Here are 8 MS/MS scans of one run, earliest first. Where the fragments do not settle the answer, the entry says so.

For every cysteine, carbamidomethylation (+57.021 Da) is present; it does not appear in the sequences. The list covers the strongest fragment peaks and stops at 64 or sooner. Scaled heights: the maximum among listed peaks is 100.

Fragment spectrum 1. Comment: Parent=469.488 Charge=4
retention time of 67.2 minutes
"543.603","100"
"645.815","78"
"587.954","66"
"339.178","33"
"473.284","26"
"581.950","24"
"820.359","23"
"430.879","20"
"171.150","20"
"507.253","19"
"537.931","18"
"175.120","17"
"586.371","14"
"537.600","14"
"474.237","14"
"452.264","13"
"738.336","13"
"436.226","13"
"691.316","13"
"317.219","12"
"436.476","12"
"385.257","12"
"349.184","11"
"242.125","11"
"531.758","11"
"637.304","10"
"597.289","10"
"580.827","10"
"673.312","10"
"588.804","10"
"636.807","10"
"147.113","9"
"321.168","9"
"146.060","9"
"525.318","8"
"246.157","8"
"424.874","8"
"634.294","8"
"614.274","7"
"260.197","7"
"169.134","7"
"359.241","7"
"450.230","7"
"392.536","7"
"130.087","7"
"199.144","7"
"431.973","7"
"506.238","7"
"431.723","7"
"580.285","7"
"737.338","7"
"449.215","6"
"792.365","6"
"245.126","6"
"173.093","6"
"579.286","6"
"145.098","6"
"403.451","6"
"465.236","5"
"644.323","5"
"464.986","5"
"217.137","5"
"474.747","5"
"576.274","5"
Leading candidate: IPRW(+31.99)DLDRFHGTSSR 0.85
Identified fragments:
"543.603","100" "unknown"
"645.815","78" "y(11)++"
"587.954","66" "y(14)+++"
"339.178","33" "unknown"
"473.284","26" "unknown"
"581.950","24" "unknown"
"820.359","23" "unknown"
"430.879","20" "y(11)+++"
"171.150","20" "unknown"
"507.253","19" "y(5)"
"537.931","18" "unknown"
"175.120","17" "y(1)"
"586.371","14" "unknown"
"537.600","14" "unknown"
"474.237","14" "unknown"
"452.264","13" "unknown"
"738.336","13" "unknown"
"436.226","13" "unknown"
"691.316","13" "unknown"
"317.219","12" "unknown"
"436.476","12" "unknown"
"385.257","12" "unknown"
"349.184","11" "y(3)"
"242.125","11" "unknown"
"531.758","11" "y(9)++"
"637.304","10" "y(11)-NH3++"
"597.289","10" "unknown"
"580.827","10" "unknown"
"673.312","10" "unknown"
"588.804","10" "unknown"
"636.807","10" "y(11)-H2O++"
"147.113","9" "unknown"
"321.168","9" "unknown"
"146.060","9" "unknown"
"525.318","8" "unknown"
"246.157","8" "unknown"
"424.874","8" "unknown"
"634.294","8" "unknown"
"614.274","7" "unknown"
"260.197","7" "unknown"
"169.134","7" "unknown"
"359.241","7" "unknown"
"450.230","7" "y(4)"
"392.536","7" "y(10)+++"
"130.087","7" "unknown"
"199.144","7" "unknown"
"431.973","7" "unknown"
"506.238","7" "unknown"
"431.723","7" "unknown"
"580.285","7" "unknown"
"737.338","7" "unknown"
"449.215","6" "unknown"
"792.365","6" "unknown"
"245.126","6" "y(2)-NH3"
"173.093","6" "unknown"
"579.286","6" "unknown"
"145.098","6" "unknown"
"403.451","6" "unknown"
"465.236","5" "prec-NH3++++"
"644.323","5" "unknown"
"464.986","5" "prec-H2O++++"
"217.137","5" "unknown"
"474.747","5" "unknown"
"576.274","5" "unknown"

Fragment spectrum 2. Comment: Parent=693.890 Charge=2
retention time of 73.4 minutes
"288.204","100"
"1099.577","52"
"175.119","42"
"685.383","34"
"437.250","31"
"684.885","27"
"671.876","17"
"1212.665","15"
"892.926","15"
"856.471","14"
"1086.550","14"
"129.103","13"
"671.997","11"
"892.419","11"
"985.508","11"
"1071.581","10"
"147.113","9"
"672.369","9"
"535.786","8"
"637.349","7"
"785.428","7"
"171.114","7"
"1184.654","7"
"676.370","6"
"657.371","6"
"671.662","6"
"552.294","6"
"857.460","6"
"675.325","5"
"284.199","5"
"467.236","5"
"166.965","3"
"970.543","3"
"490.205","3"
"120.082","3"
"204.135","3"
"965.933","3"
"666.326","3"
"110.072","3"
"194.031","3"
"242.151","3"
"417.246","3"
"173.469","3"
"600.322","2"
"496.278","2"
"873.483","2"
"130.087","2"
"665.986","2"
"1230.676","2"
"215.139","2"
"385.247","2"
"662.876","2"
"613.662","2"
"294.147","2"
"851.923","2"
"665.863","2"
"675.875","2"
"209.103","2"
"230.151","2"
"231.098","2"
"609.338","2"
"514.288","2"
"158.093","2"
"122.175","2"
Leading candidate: LGLTEAQTRELR 0.99
Identified fragments:
"288.204","100" "y(2)"
"1099.577","52" "b(10)"
"175.119","42" "y(1)"
"685.383","34" "prec-NH3++"
"437.250","31" "y(7)++"
"684.885","27" "prec-H2O++"
"671.876","17" "unknown"
"1212.665","15" "b(11)"
"892.926","15" "unknown"
"856.471","14" "y(7)-NH3"
"1086.550","14" "y(9)-NH3"
"129.103","13" "unknown"
"671.997","11" "unknown"
"892.419","11" "unknown"
"985.508","11" "y(8)-NH3"
"1071.581","10" "a(10)"
"147.113","9" "unknown"
"672.369","9" "unknown"
"535.786","8" "unknown"
"637.349","7" "y(11)++"
"785.428","7" "y(6)-NH3"
"171.114","7" "b(2)"
"1184.654","7" "unknown"
"676.370","6" "unknown"
"657.371","6" "y(5)-NH3"
"671.662","6" "unknown"
"552.294","6" "y(9)++"
"857.460","6" "unknown"
"675.325","5" "unknown"
"284.199","5" "b(3)"
"467.236","5" "unknown"
"166.965","3" "unknown"
"970.543","3" "b(9)"
"490.205","3" "unknown"
"120.082","3" "unknown"
"204.135","3" "unknown"
"965.933","3" "unknown"
"666.326","3" "unknown"
"110.072","3" "unknown"
"194.031","3" "unknown"
"242.151","3" "unknown"
"417.246","3" "y(3)"
"173.469","3" "unknown"
"600.322","2" "y(10)-NH3++"
"496.278","2" "b(5)-H2O"
"873.483","2" "y(7)"
"130.087","2" "unknown"
"665.986","2" "unknown"
"1230.676","2" "unknown"
"215.139","2" "int LT"
"385.247","2" "b(4)"
"662.876","2" "unknown"
"613.662","2" "unknown"
"294.147","2" "unknown"
"851.923","2" "unknown"
"665.863","2" "unknown"
"675.875","2" "unknown"
"209.103","2" "unknown"
"230.151","2" "unknown"
"231.098","2" "int TE"
"609.338","2" "unknown"
"514.288","2" "b(5)"
"158.093","2" "y(1)-NH3"
"122.175","2" "unknown"

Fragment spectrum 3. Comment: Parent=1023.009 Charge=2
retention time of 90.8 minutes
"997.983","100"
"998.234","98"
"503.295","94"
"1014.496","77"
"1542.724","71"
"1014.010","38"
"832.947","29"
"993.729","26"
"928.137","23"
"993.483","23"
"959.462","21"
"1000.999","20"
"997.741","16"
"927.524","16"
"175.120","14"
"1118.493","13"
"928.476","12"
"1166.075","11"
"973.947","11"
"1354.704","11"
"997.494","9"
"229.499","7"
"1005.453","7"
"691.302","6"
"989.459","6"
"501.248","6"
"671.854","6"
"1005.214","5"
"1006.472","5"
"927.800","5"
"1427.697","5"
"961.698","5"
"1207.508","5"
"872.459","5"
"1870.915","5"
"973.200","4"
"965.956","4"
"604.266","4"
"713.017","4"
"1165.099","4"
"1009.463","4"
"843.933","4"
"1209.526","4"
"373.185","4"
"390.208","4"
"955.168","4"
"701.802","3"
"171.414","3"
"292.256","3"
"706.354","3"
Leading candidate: MSMANRGQNQPVLN(+0.98)ITNR 0.80
Identified fragments:
"997.983","100" "unknown"
"998.234","98" "unknown"
"503.295","94" "y(4)"
"1014.496","77" "prec-NH3++"
"1542.724","71" "b(14)"
"1014.010","38" "prec-H2O++"
"832.947","29" "unknown"
"993.729","26" "unknown"
"928.137","23" "unknown"
"993.483","23" "unknown"
"959.462","21" "unknown"
"1000.999","20" "unknown"
"997.741","16" "unknown"
"927.524","16" "y(8)"
"175.120","14" "y(1)"
"1118.493","13" "b(10)"
"928.476","12" "unknown"
"1166.075","11" "unknown"
"973.947","11" "unknown"
"1354.704","11" "y(12)"
"997.494","9" "unknown"
"229.499","7" "unknown"
"1005.453","7" "unknown"
"691.302","6" "b(6)"
"989.459","6" "unknown"
"501.248","6" "unknown"
"671.854","6" "unknown"
"1005.214","5" "unknown"
"1006.472","5" "unknown"
"927.800","5" "unknown"
"1427.697","5" "b(13)"
"961.698","5" "unknown"
"1207.508","5" "unknown"
"872.459","5" "unknown"
"1870.915","5" "b(17)"
"973.200","4" "unknown"
"965.956","4" "unknown"
"604.266","4" "unknown"
"713.017","4" "unknown"
"1165.099","4" "unknown"
"1009.463","4" "unknown"
"843.933","4" "unknown"
"1209.526","4" "unknown"
"373.185","4" "y(3)-NH3"
"390.208","4" "y(3)"
"955.168","4" "unknown"
"701.802","3" "unknown"
"171.414","3" "unknown"
"292.256","3" "unknown"
"706.354","3" "unknown"

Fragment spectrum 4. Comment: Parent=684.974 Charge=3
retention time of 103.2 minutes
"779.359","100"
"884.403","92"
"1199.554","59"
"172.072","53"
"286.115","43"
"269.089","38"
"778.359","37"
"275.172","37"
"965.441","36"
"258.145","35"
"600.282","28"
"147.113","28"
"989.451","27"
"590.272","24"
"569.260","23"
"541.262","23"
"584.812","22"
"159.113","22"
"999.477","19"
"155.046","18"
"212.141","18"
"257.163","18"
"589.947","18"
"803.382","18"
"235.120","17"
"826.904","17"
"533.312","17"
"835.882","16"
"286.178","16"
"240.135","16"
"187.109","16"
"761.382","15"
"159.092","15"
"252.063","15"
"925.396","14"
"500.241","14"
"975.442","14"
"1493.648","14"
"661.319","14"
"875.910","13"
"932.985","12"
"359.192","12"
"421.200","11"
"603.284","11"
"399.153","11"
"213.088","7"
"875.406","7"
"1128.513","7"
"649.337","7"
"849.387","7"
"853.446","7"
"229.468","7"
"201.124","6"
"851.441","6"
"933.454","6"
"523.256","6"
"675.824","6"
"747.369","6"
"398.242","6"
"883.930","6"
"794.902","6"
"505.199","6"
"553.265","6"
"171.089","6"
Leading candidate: NGNPN(+0.98)GEGLPHWPEYDQK 0.98
Identified fragments:
"779.359","100" "y(6)"
"884.403","92" "y(15)++"
"1199.554","59" "y(9)"
"172.072","53" "b(2)"
"286.115","43" "b(3)"
"269.089","38" "b(3)-NH3"
"778.359","37" "y(13)++"
"275.172","37" "y(2)"
"965.441","36" "y(7)"
"258.145","35" "y(2)-NH3"
"600.282","28" "y(9)++"
"147.113","28" "y(1)"
"989.451","27" "unknown"
"590.272","24" "unknown"
"569.260","23" "int PN(+0.98)GEGL"
"541.262","23" "unknown"
"584.812","22" "unknown"
"159.113","22" "unknown"
"999.477","19" "unknown"
"155.046","18" "b(2)-NH3"
"212.141","18" "unknown"
"257.163","18" "y(2)-H2O"
"589.947","18" "unknown"
"803.382","18" "unknown"
"235.120","17" "int PH"
"826.904","17" "unknown"
"533.312","17" "unknown"
"835.882","16" "y(14)++"
"286.178","16" "unknown"
"240.135","16" "unknown"
"187.109","16" "unknown"
"761.382","15" "unknown"
"159.092","15" "immonium W"
"252.063","15" "unknown"
"925.396","14" "unknown"
"500.241","14" "unknown"
"975.442","14" "unknown"
"1493.648","14" "unknown"
"661.319","14" "unknown"
"875.910","13" "y(15)-H2O++ iso1"
"932.985","12" "unknown"
"359.192","12" "unknown"
"421.200","11" "int PHW"
"603.284","11" "unknown"
"399.153","11" "int PN(+0.98)GE"
"213.088","7" "int PN(+0.98)"
"875.406","7" "y(15)-H2O++"
"1128.513","7" "unknown"
"649.337","7" "unknown"
"849.387","7" "unknown"
"853.446","7" "unknown"
"229.468","7" "unknown"
"201.124","6" "unknown"
"851.441","6" "unknown"
"933.454","6" "unknown"
"523.256","6" "unknown"
"675.824","6" "unknown"
"747.369","6" "unknown"
"398.242","6" "unknown"
"883.930","6" "unknown"
"794.902","6" "unknown"
"505.199","6" "unknown"
"553.265","6" "y(4)"
"171.089","6" "unknown"

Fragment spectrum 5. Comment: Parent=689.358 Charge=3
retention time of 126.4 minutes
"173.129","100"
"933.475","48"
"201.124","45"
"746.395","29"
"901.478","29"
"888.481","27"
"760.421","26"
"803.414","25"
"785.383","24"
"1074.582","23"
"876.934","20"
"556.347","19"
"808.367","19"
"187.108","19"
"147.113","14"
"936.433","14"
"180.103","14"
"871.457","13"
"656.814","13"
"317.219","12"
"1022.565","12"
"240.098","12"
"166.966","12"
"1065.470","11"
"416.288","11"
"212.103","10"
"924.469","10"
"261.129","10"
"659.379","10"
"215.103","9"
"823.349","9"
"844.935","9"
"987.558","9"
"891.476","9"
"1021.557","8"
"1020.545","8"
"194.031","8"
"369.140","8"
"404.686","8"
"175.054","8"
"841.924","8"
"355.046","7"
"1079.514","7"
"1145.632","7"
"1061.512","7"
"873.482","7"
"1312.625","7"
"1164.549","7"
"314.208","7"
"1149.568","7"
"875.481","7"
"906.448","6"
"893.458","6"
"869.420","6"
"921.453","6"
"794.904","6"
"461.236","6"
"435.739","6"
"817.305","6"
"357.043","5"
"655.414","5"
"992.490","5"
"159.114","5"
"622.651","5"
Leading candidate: no reliable match

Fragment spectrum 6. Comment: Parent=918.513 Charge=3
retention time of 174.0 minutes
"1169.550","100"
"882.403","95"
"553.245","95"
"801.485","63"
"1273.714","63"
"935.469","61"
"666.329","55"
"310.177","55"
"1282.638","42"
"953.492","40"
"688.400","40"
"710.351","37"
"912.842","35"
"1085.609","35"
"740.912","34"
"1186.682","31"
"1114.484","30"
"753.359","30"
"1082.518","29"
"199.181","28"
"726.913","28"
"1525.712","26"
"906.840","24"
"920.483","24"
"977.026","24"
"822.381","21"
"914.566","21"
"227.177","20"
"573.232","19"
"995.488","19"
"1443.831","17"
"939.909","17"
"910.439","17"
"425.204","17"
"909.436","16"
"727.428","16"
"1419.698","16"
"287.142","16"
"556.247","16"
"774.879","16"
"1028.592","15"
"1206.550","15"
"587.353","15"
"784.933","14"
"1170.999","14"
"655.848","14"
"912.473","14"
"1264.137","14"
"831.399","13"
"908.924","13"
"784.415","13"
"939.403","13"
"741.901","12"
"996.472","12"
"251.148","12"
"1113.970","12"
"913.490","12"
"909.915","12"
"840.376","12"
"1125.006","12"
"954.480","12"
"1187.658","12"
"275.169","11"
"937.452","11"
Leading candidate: ILESD(-18.01)RKEPLFGISTGNIITGLAAGAK 0.20; ILES(-18.01)DRKEPLFGISTGNIITGLAAGAK 0.05; ILE(-18.01)SDRKEPLFGISTGNIITGLAAGAK 0.05; ILESDRKE(-18.01)PLFGISTGNIITGLAAGAK 0.05
These differ only in where the modification sits.
Identified fragments for the leading candidate:
"1169.550","100" "unknown"
"882.403","95" "unknown"
"553.245","95" "unknown"
"801.485","63" "y(9)"
"1273.714","63" "y(14)"
"935.469","61" "unknown"
"666.329","55" "unknown"
"310.177","55" "unknown"
"1282.638","42" "unknown"
"953.492","40" "b(8)"
"688.400","40" "y(8)"
"710.351","37" "unknown"
"912.842","35" "prec-NH3+++"
"1085.609","35" "unknown"
"740.912","34" "b(13)++"
"1186.682","31" "y(13)"
"1114.484","30" "unknown"
"753.359","30" "unknown"
"1082.518","29" "unknown"
"199.181","28" "a(2)"
"726.913","28" "unknown"
"1525.712","26" "unknown"
"906.840","24" "unknown"
"920.483","24" "b(17)++"
"977.026","24" "b(18)++"
"822.381","21" "unknown"
"914.566","21" "y(10)"
"227.177","20" "b(2)"
"573.232","19" "unknown"
"995.488","19" "unknown"
"1443.831","17" "y(16)"
"939.909","17" "unknown"
"910.439","17" "unknown"
"425.204","17" "unknown"
"909.436","16" "unknown"
"727.428","16" "unknown"
"1419.698","16" "unknown"
"287.142","16" "unknown"
"556.247","16" "unknown"
"774.879","16" "unknown"
"1028.592","15" "unknown"
"1206.550","15" "unknown"
"587.353","15" "y(7)"
"784.933","14" "unknown"
"1170.999","14" "unknown"
"655.848","14" "unknown"
"912.473","14" "unknown"
"1264.137","14" "unknown"
"831.399","13" "unknown"
"908.924","13" "unknown"
"784.415","13" "b(14)++"
"939.403","13" "unknown"
"741.901","12" "unknown"
"996.472","12" "unknown"
"251.148","12" "unknown"
"1113.970","12" "unknown"
"913.490","12" "unknown"
"909.915","12" "unknown"
"840.376","12" "unknown"
"1125.006","12" "unknown"
"954.480","12" "unknown"
"1187.658","12" "unknown"
"275.169","11" "y(3)"
"937.452","11" "unknown"

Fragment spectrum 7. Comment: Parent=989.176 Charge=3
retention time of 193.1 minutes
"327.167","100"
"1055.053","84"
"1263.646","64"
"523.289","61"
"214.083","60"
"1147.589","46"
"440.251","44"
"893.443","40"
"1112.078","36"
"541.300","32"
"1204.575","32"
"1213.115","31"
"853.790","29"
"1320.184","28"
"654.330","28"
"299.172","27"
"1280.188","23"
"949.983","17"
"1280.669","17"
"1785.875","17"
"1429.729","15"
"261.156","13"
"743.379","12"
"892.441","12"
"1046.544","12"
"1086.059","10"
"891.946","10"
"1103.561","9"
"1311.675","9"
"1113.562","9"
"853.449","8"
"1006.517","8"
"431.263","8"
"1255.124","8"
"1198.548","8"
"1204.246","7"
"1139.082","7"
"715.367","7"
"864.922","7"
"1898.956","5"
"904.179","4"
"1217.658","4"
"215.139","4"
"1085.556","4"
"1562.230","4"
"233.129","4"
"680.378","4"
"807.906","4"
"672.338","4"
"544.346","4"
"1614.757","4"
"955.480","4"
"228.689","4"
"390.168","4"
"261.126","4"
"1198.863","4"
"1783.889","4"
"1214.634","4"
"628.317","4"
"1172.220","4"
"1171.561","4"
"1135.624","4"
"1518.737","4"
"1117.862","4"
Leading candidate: (+27.99)-GQILTMANPIIGNGGAPDTTARDELGLNK 0.90
Identified fragments:
"327.167","100" "b(3)"
"1055.053","84" "y(21)++"
"1263.646","64" "y(25)++"
"523.289","61" "b(5)-H2O"
"214.083","60" "b(2)"
"1147.589","46" "y(23)++"
"440.251","44" "b(4)"
"893.443","40" "y(18)++"
"1112.078","36" "y(22)++"
"541.300","32" "b(5)"
"1204.575","32" "unknown"
"1213.115","31" "y(24)++"
"853.790","29" "unknown"
"1320.184","28" "y(26)++"
"654.330","28" "b(6)-H2O"
"299.172","27" "a(3)"
"1280.188","23" "unknown"
"949.983","17" "y(19)++"
"1280.669","17" "unknown"
"1785.875","17" "y(18)"
"1429.729","15" "y(13)"
"261.156","13" "y(2)"
"743.379","12" "b(7)"
"892.441","12" "unknown"
"1046.544","12" "y(21)-NH3++"
"1086.059","10" "unknown"
"891.946","10" "unknown"
"1103.561","9" "y(22)-NH3++"
"1311.675","9" "y(26)-NH3++"
"1113.562","9" "unknown"
"853.449","8" "unknown"
"1006.517","8" "y(20)++"
"431.263","8" "y(4)"
"1255.124","8" "y(25)-NH3++"
"1198.548","8" "unknown"
"1204.246","7" "unknown"
"1139.082","7" "y(23)-NH3++"
"715.367","7" "y(13)++"
"864.922","7" "y(17)++"
"1898.956","5" "y(19)"
"904.179","4" "unknown"
"1217.658","4" "y(11)"
"215.139","4" "int LT"
"1085.556","4" "unknown"
"1562.230","4" "unknown"
"233.129","4" "unknown"
"680.378","4" "unknown"
"807.906","4" "y(16)++"
"672.338","4" "b(6)"
"544.346","4" "y(5)"
"1614.757","4" "unknown"
"955.480","4" "unknown"
"228.689","4" "unknown"
"390.168","4" "unknown"
"261.126","4" "unknown"
"1198.863","4" "unknown"
"1783.889","4" "unknown"
"1214.634","4" "unknown"
"628.317","4" "unknown"
"1172.220","4" "unknown"
"1171.561","4" "unknown"
"1135.624","4" "unknown"
"1518.737","4" "unknown"
"1117.862","4" "unknown"

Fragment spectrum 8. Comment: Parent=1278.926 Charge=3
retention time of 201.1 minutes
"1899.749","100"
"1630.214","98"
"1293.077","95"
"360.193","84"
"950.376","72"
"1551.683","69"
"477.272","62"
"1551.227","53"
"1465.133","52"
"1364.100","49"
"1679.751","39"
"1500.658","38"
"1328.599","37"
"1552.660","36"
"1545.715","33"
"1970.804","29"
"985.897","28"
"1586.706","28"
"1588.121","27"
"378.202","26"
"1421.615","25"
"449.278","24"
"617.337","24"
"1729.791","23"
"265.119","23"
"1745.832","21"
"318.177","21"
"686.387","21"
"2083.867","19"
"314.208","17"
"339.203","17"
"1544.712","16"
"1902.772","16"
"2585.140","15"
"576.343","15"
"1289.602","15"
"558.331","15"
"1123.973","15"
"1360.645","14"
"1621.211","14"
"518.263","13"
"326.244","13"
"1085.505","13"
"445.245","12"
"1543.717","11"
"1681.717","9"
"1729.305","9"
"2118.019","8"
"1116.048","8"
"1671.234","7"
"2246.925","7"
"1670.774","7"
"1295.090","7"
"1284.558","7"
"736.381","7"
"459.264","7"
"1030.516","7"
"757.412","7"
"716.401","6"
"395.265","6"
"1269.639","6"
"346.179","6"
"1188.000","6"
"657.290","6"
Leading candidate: YTIVVSATASDAAPLQYLAPYSGCSM(+31.99)GEYFRDNGK 0.85
Identified fragments:
"1899.749","100" "y(16)"
"1630.214","98" "y(30)++"
"1293.077","95" "y(22)++"
"360.193","84" "b(3)-H2O"
"950.376","72" "y(16)++"
"1551.683","69" "unknown"
"477.272","62" "b(4)"
"1551.227","53" "unknown"
"1465.133","52" "y(26)++"
"1364.100","49" "y(24)++"
"1679.751","39" "y(31)++"
"1500.658","38" "y(27)++"
"1328.599","37" "y(23)++"
"1552.660","36" "unknown"
"1545.715","33" "unknown"
"1970.804","29" "y(17)"
"985.897","28" "y(17)++"
"1586.706","28" "y(29)++"
"1588.121","27" "unknown"
"378.202","26" "b(3)"
"1421.615","25" "y(25)++"
"449.278","24" "a(4)"
"617.337","24" "unknown"
"1729.791","23" "unknown"
"265.119","23" "b(2)"
"1745.832","21" "unknown"
"318.177","21" "y(3)"
"686.387","21" "int PLQYLA"
"2083.867","19" "y(18)"
"314.208","17" "int TIV"
"339.203","17" "int PLQ"
"1544.712","16" "unknown"
"1902.772","16" "unknown"
"2585.140","15" "y(22)"
"576.343","15" "b(5)"
"1289.602","15" "unknown"
"558.331","15" "b(5)-H2O"
"1123.973","15" "y(19)++"
"1360.645","14" "unknown"
"1621.211","14" "y(30)-H2O++"
"518.263","13" "unknown"
"326.244","13" "unknown"
"1085.505","13" "y(9)"
"445.245","12" "int YLAP"
"1543.717","11" "unknown"
"1681.717","9" "unknown"
"1729.305","9" "y(32)++"
"2118.019","8" "unknown"
"1116.048","8" "unknown"
"1671.234","7" "y(31)-NH3++"
"2246.925","7" "y(19)"
"1670.774","7" "y(31)-H2O++"
"1295.090","7" "unknown"
"1284.558","7" "y(22)-NH3++"
"736.381","7" "y(6)"
"459.264","7" "b(4)-H2O"
"1030.516","7" "unknown"
"757.412","7" "unknown"
"716.401","6" "b(7)-H2O"
"395.265","6" "unknown"
"1269.639","6" "unknown"
"346.179","6" "unknown"
"1188.000","6" "y(20)++"
"657.290","6" "unknown"

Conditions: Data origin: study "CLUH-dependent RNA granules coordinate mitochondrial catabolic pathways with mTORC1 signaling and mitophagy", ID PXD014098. Species: Mus musculus. Sample details: material: primary hepatocytes; genotype: liver-specific Cluh knockout. The digestion used trypsin. Recorded with HCD fragmentation (instrument: Q Exactive).